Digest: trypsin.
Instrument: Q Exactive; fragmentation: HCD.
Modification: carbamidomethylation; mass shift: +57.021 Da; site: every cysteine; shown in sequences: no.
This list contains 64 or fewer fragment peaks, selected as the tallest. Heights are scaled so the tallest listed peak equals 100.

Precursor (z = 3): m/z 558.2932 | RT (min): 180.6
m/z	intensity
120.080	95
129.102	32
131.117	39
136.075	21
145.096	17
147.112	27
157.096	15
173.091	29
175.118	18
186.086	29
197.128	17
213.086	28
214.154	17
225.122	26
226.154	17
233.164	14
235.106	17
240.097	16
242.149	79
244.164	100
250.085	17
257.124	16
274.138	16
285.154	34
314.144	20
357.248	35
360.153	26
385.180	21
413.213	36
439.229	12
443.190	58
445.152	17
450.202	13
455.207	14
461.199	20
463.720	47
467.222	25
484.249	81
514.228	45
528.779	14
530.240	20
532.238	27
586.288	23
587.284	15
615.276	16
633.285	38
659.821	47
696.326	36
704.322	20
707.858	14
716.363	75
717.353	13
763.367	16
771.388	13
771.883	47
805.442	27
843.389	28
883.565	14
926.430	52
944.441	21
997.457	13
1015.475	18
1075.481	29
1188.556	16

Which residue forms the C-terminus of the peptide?
That is lysine (K).

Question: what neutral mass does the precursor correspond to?
1671.858 Da [(m/z − 1.00728) × 3].

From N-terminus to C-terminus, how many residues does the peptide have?
Residues: 14.

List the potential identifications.
IQIFDNHSFVDLPK [0.99]

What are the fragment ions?
y1 +K 147.112, y2 +P 244.164, y3 +L 357.248, y7 805.442, y9²⁺ +NH 528.779, y10²⁺ +D 586.288, y11²⁺ +F 659.821, y12²⁺ +I 716.363, b2 +IQ 242.149, y1-H2O 129.102, y2-H2O 226.154, y13-H2O²⁺ 771.388, y13-NH3²⁺ 771.883, b2-NH3 225.122, a2 214.154, immonium F 120.080

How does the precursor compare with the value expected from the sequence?
Taking 558.2946 as the calculated m/z, the error equals -2.6 ppm.

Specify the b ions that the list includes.
b2.